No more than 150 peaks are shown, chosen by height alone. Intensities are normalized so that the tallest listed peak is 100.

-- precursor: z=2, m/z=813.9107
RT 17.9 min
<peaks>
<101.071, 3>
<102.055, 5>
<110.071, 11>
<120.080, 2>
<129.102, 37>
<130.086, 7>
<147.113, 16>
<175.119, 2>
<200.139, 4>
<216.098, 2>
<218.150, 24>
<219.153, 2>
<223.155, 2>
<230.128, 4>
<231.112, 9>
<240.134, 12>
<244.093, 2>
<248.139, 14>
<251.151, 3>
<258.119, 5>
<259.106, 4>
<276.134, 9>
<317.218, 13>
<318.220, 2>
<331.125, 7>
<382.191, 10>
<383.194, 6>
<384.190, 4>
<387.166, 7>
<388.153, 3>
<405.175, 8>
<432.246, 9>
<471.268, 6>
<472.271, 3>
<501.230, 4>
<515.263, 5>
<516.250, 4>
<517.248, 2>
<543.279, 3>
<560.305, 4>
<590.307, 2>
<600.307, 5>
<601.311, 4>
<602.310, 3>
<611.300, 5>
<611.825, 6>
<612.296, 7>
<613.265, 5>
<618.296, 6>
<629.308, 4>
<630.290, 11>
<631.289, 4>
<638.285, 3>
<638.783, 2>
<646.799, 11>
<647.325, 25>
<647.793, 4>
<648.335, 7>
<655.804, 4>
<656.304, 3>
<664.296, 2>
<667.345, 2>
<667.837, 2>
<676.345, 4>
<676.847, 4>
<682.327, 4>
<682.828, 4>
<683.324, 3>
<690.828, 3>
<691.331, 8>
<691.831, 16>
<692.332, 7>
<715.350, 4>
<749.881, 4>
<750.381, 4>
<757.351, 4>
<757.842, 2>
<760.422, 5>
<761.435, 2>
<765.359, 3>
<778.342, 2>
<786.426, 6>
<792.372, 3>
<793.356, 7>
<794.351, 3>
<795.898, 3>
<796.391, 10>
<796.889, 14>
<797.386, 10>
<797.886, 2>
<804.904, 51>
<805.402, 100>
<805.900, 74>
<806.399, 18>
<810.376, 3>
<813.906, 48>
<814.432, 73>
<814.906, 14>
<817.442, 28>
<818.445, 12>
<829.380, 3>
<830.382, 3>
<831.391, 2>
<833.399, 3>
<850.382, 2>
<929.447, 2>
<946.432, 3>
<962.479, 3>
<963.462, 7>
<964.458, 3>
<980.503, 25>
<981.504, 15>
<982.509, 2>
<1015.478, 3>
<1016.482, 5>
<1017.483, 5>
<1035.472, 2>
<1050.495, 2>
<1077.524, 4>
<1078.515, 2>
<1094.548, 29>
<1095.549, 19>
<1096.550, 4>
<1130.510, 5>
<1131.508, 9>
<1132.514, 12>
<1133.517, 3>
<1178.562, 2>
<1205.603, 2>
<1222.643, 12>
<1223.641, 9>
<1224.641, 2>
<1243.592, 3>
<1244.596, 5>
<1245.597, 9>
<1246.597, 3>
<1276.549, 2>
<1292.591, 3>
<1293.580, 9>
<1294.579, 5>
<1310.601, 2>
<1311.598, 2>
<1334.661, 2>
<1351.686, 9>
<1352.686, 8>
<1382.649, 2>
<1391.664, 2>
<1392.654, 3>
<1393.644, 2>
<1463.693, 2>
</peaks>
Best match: QFEKNYGLSQDVAK 99%
Modifications: none
Elemental formula: C72H111N19O24
Error: +1.2 ppm
Bonds covered: 11 of 13
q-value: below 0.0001
Protein: histidine kinase (Amuc_0858, B2UQF6)
Protein's organism: Akkermansia muciniphila
Measured neutral mass: 1625.807 Da
Order taken from the database: N5-Y6, L8-S9
Explained peaks: a(1)+ (101.071); E immonium (102.055); F immonium (120.080); y(1)-H2O+ (129.102); y(1)-NH3+ (130.086); y(1)+ (147.113); y(2)-H2O+ (200.139); int. SQ (216.098); y(2)+ (218.150); y(2)+ M+1 (219.153); int. QD (244.093); a(2)+ (248.139); b(2)-NH3+ (259.106); b(2)+ (276.134); y(3)+ (317.218); y(3)+ M+1 (318.220); int. SQD (331.125); b(3)-H2O+ (387.166); b(3)-NH3+ (388.153); b(3)+ (405.175); y(4)+ (432.246); b(4)-H2O+ (515.263); b(4)-NH3+ (516.250); b(4)-NH3+ M+1 (517.248); y(5)-NH3+ (543.279); y(5)+ (560.305); y(11)++ (611.825); b(5)-H2O+ (629.308); b(5)-NH3+ (630.290); b(5)-NH3+ M+1 (631.289); b(11)-H2O++ (646.799); b(11)++ (655.804); b(11)++ M+1 (656.304); y(12)-H2O++ (667.345); y(12)-NH3++ (667.837); y(12)++ (676.345); y(12)++ M+1 (676.847); y(13)++ (749.881); y(13)++ M+1 (750.381); y(7)+ (760.422); b(6)-H2O+ (792.372); b(6)-NH3+ (793.356); p-H2O++ (804.904); p-NH3++ (805.402); p-NH3++ M+1 (805.900); p-NH3++ M+2 (806.399); b(6)+ (810.376); p++ (813.906); y(8)+ (817.442); y(8)+ M+1 (818.445); b(8)-H2O+ (962.479); b(8)-NH3+ (963.462); b(8)-NH3+ M+1 (964.458); b(9)-NH3+ (1050.495); y(10)-NH3+ (1077.524); y(10)+ (1094.548); y(10)+ M+1 (1095.549); y(10)+ M+2 (1096.550); y(11)+ (1222.643); y(11)+ M+1 (1223.641); y(11)+ M+2 (1224.641); b(11)-H2O+ (1292.591); b(11)-NH3+ (1293.580); b(11)-NH3+ M+1 (1294.579); b(11)+ (1310.601); b(11)+ M+1 (1311.598); y(12)-NH3+ (1334.661); y(12)+ (1351.686); y(12)+ M+1 (1352.686); b(12)-H2O+ (1391.664); b(12)-NH3+ (1392.654); b(13)-NH3+ (1463.693)
Apparently also in the isolation window: IMHLDSVNDEPAQR (2+), giving y(1)+ (175.119); b(3)+ (382.191); y(4)+ (471.268); y(5)+ (600.307); y(7)+ (829.380); y(9)+ (1015.478); y(10)+ (1130.510); y(11)+ (1243.592)

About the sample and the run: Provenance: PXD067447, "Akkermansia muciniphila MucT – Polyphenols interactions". Sample species: Akkermansia muciniphila ATCC BAA-835. Recorded for this sample: strain: MucT (ATCC BAA-835); material: cells; medium: basal medium; treatment: vehicle control; time: 21 h. The proteins underwent trypsin digestion. Recorded with HCD fragmentation (instrument: Orbitrap Exploris 480).